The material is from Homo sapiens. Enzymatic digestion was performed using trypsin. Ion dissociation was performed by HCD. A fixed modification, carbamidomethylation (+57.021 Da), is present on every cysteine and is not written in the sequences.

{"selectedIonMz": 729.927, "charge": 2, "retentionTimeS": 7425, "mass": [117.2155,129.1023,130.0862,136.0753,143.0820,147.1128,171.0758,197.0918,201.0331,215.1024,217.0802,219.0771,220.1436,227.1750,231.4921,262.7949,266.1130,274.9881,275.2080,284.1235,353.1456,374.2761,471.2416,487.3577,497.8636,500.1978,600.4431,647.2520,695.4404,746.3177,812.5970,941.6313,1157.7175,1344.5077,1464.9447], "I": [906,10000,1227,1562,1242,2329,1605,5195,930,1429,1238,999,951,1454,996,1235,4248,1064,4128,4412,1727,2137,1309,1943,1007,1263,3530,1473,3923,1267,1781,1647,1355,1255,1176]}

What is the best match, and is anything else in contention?
[Acetyl]-ATSSEEVLLIVKK (firm)

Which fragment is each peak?
129.10 y1-H2O
130.09 y1-NH3
147.11 y1
197.09 b2-H2O
215.10 b2
217.08 int(SE)
227.18 int(LL)
275.21 y2
284.12 b3-H2O
374.28 y3
471.24 int(EEVL)
487.36 y4
500.20 b5-H2O
600.44 y5
647.25 b6
746.32 b7
812.60 y7
941.63 y8
1157.72 y10

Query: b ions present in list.
b2, b6 and b7.

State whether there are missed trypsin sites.
1 (after K12).